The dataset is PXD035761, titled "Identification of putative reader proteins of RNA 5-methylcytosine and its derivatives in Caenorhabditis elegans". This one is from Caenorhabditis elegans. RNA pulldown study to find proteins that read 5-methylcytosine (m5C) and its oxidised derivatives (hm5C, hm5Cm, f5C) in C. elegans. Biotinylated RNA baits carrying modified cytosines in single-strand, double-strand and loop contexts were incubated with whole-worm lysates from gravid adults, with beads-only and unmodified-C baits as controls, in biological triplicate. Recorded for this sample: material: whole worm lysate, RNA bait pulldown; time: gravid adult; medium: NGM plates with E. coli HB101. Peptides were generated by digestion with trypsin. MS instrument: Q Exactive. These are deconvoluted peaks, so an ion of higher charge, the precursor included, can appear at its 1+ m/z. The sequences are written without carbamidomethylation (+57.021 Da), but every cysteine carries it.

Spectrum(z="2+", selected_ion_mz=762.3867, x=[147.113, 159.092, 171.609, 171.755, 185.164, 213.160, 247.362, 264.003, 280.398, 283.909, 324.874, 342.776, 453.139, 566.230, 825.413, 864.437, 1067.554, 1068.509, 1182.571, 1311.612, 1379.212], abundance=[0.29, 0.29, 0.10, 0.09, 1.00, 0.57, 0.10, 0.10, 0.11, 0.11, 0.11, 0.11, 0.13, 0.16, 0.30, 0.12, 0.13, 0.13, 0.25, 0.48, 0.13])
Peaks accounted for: 147.113 -> y1, 185.164 -> a2, 213.160 -> b2, 566.230 -> internal-EIYC, 825.413 -> y6, 1182.571 -> y9, 1311.612 -> y10
ID: VLEDEIYCEIIK
Confidence: probable, 90%
PTMs: only the fixed ones | Monoisotopic mass: 1522.7589 Da | Explained intensity: 64% | Bonds covered: 4 of 11 | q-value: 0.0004 | From protein: KRR1 small subunit processome component (krr-1, O16311) | Protein's organism: Caenorhabditis elegans | Measured neutral mass: 1522.759 Da